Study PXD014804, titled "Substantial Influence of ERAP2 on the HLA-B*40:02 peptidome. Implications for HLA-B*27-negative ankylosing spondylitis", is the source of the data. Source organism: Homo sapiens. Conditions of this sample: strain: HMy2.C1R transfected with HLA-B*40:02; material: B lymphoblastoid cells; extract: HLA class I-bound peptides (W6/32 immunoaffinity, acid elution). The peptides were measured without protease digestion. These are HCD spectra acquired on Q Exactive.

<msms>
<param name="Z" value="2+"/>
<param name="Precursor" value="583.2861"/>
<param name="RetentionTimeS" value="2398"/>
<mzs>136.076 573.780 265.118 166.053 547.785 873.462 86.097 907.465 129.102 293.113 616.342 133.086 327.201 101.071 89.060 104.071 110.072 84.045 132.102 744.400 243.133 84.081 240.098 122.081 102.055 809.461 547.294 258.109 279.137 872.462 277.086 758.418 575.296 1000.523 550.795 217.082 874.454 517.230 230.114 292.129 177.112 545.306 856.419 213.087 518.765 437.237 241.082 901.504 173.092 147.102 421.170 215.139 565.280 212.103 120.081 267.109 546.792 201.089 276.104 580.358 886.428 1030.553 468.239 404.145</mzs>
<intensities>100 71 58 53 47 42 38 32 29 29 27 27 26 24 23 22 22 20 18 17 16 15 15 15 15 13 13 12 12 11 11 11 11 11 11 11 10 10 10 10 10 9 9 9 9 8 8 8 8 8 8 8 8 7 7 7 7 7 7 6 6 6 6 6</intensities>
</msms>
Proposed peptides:
* YEPRVINQM(ox) (98%)
Mods: oxidation on M9
Calculated monoisotopic mass: 1164.5597 Da
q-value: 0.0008
Measured neutral mass: 1164.558 Da
Order not fixed by the main ion series: Y1-E2, P3-I6
Fragment assignments: y1 (166.053) | y7 (873.462) | y7++ (437.237) | b2 (293.113) | b6 (758.418) | b7 (872.462) | b8 (1000.523) | y2-CH4SO (230.114) | y2-H2O (276.104) | y2-NH3 (277.086) | y7-CH4SO (809.461) | a2 (265.118) | VIN internal (327.201) | PRVIN internal (580.358) | E-H2O immonium (84.045) | L/I immonium (86.097) | Q immonium (101.071) | E immonium (102.055) | Y immonium (136.076)